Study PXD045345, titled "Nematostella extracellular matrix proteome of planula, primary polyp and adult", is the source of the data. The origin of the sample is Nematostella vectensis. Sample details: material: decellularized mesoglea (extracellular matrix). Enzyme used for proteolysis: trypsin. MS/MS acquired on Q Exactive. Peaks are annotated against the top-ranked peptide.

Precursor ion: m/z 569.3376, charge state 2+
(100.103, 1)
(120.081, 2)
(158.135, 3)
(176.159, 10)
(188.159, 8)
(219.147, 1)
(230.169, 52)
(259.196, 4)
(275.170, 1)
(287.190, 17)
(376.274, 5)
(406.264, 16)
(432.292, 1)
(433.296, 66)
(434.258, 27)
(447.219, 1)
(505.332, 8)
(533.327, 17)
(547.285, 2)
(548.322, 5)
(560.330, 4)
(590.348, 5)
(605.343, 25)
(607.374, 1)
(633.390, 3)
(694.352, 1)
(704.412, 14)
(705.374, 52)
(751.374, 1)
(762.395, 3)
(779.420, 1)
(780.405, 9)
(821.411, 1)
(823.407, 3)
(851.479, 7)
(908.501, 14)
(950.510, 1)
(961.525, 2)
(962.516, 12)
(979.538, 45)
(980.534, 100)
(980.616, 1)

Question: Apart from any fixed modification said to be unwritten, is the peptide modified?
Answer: Yes, as follows: a TMT 6/10/11-plex tag on the N-terminus and a TMT 6/10/11-plex tag on K7.

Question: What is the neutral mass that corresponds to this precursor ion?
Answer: 1136.661 Da, found by subtracting 1.00728 from the m/z and multiplying the difference by 2.

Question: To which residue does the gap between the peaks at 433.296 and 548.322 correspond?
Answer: Taking the difference yields 115.026, in agreement with aspartate (D), residue mass 115.027.

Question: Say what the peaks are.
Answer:
  376.274 y1+
  433.296 y2+
  548.322 y3+
  605.343 y4+
  704.412 y5+
  851.479 y6+
  287.190 b1+
  434.258 b2+
  533.327 b3+
  590.348 b4+
  705.374 b5+
  762.395 b6+
  259.196 a1+
  406.264 a2+
  505.332 a3+
  560.330 parent-H2O++
  120.081 Imm-F
  230.169 whole tag

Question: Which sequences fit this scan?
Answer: (+229.16)-GFVGDGK(+229.16)
Posterior probability: 99%

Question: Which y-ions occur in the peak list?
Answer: y1, y2, y3, y4, y5 and y6.

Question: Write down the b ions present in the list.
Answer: b1, b2, b3, b4, b5 and b6.

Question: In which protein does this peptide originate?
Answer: EGF-like domain-containing protein (NEMVEDRAFT_v1g80370, A7RGE4), residues 240 to 246.